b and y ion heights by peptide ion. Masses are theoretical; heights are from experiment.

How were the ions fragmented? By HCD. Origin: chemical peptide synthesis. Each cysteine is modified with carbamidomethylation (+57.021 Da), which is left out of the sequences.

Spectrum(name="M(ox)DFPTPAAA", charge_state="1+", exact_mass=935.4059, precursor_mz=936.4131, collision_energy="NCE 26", peaks=[
    (232.129,10,"y3"),
    (263.070,350,"b2"),
    (329.182,979,"y4"),
    (410.138,999,"b3"),
    (430.230,40,"y5"),
    (507.191,60,"b4"),
    (527.282,829,"y6"),
    (608.238,320,"b5"),
    (674.351,200,"y7"),
    (705.291,10,"b6"),
    (776.328,130,"b7"),
    (847.365,160,"b8")
])

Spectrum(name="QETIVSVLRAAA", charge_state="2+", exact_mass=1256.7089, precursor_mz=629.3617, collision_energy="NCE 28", peaks=[
    (161.092,30,"y2"),
    (258.108,300,"b2"),
    (359.156,160,"b3"),
    (388.230,90,"y4"),
    (393.745,20,"y8++"),
    (472.240,90,"b4"),
    (501.314,210,"y5"),
    (549.319,50,"b10++"),
    (571.309,50,"b5"),
    (584.838,70,"b11++"),
    (600.383,150,"y6"),
    (687.415,999,"y7"),
    (786.483,789,"y8"),
    (899.567,190,"y9"),
    (1000.615,400,"y10")
])

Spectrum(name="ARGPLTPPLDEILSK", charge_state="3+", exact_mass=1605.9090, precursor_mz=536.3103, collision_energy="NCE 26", peaks=[
    (147.113,10,"y1"),
    (234.145,10,"y2"),
    (298.679,50,"b6++"),
    (347.206,40,"b7++"),
    (395.732,30,"b8++"),
    (457.763,50,"y8++"),
    (460.313,10,"y4"),
    (495.304,60,"b5"),
    (506.290,999,"y9++"),
    (556.814,10,"y10++"),
    (589.356,10,"y5"),
    (596.352,470,"b6"),
    (704.383,50,"y6"),
    (817.467,40,"y7"),
    (914.519,250,"y8"),
    (1011.572,90,"y9")
])

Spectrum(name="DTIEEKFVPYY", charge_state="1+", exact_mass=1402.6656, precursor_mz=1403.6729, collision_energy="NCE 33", peaks=[
    (217.082,210,"b2"),
    (330.166,330,"b3"),
    (345.145,50,"y2"),
    (442.197,260,"y3"),
    (459.209,749,"b4"),
    (541.266,40,"y4"),
    (588.251,619,"b5"),
    (688.334,10,"y5"),
    (716.346,190,"b6"),
    (816.429,100,"y6"),
    (863.415,999,"b7"),
    (945.472,100,"y7"),
    (962.483,330,"b8")
])

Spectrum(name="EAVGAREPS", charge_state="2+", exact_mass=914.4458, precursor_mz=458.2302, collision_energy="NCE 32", peaks=[
    (201.087,180,"b2"),
    (203.103,110,"y2"),
    (308.656,20,"y6++"),
    (358.190,30,"y7++"),
    (488.246,90,"y4"),
    (559.283,140,"y5"),
    (616.305,999,"y6"),
    (713.358,10,"b7"),
    (715.373,300,"y7"),
    (786.410,30,"y8")
])

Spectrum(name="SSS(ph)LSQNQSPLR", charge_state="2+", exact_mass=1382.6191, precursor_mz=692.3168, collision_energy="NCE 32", peaks=[
    (175.071,120,"b2"),
    (175.119,190,"y1"),
    (288.203,30,"y2"),
    (342.070,80,"b3"),
    (385.256,460,"y3"),
    (421.728,20,"y7++"),
    (465.244,20,"y8++"),
    (472.288,490,"y4"),
    (600.346,270,"y5"),
    (714.389,609,"y6"),
    (842.448,470,"y7"),
    (929.480,999,"y8"),
    (1042.564,200,"y9")
])